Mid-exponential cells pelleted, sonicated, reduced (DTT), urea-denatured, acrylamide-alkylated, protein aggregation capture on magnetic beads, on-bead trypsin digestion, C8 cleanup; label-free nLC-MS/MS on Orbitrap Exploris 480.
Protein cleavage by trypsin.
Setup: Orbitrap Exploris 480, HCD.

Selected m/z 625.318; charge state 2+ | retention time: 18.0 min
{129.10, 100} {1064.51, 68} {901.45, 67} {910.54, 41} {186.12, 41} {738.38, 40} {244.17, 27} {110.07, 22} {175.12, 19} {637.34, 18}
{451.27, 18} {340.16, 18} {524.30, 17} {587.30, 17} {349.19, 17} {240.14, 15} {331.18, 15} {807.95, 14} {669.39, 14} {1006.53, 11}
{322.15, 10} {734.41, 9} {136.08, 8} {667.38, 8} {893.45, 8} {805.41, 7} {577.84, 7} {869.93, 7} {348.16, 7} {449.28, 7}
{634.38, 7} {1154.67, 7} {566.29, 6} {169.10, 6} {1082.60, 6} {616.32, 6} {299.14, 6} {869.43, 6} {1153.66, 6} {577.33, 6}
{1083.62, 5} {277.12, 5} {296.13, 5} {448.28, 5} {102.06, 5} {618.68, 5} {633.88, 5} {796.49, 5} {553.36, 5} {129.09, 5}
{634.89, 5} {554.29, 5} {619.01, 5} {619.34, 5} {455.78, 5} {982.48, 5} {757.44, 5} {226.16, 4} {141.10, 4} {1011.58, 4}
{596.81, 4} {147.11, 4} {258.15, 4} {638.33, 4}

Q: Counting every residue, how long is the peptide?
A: The peptide is 10 residues long.

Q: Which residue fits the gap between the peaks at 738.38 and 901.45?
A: Between the peaks lies a gap of 163.07, matching tyrosine (Y), for which the residue mass is 163.06.

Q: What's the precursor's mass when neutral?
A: With 1.00728 as the proton mass, (m/z − 1.00728) × 2 = 1248.621 Da.

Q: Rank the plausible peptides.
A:
1) GKYYTADYLR, probability 0.99

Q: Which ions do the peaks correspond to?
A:
y1	175.12
y3	451.27
y4	566.29
y5	637.34
y6	738.38
y7	901.45
y8	1064.51
y9 2+	596.81
b2	186.12
b3	349.19
b2-NH3	169.10
b3-H2O	331.18
immonium Y	136.08

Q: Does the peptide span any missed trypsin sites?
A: 1; cleavage was missed after K2.

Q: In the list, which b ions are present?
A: b2 and b3.

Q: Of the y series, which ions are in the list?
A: y1, y3, y4, y5, y6, y7, y8 and y9.